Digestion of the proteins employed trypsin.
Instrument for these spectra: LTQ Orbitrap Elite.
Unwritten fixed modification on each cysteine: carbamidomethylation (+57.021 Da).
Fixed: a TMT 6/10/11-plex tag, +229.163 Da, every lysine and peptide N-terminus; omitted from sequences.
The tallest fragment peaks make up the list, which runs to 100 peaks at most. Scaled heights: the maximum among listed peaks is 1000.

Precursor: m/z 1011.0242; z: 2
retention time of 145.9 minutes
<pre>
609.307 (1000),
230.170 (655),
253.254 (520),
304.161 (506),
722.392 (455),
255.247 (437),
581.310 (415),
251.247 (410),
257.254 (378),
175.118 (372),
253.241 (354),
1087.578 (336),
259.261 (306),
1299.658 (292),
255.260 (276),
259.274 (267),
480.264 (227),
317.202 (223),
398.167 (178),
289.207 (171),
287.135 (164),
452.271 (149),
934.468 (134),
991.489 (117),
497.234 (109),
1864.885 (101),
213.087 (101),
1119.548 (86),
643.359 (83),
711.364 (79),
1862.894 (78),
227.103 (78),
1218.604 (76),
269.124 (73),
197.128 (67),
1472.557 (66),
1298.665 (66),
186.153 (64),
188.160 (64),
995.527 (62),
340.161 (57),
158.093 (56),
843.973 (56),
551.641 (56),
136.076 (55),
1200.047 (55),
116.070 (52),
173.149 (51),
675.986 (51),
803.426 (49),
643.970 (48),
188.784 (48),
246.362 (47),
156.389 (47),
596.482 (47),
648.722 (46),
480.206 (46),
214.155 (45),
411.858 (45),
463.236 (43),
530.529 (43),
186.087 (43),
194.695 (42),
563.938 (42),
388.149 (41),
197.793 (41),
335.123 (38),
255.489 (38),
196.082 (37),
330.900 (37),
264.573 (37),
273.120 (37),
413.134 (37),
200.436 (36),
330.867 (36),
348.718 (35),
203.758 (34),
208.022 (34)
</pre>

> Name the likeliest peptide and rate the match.
SYELPDGQVITIGDER
Estimated confidence: very strong
Other contenders: none

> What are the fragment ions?
175.118: y1
304.161: y2
803.426: y7
1087.578: y10
1299.658: y12
317.202: b1
480.264: b2
609.307: b3
722.392: b4
934.468: b6
991.489: b7
1119.548: b8
158.093: y1-NH3
287.135: y2-NH3
289.207: a1
452.271: a2
581.310: a3
186.087: internal-GQ
213.087: internal-PD
398.167: internal-PDGQ
497.234: internal-PDGQV
136.076: imm(Y)
230.170: tag ion

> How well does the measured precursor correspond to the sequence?
Theory gives m/z 1011.0231; the error is then +1.1 ppm.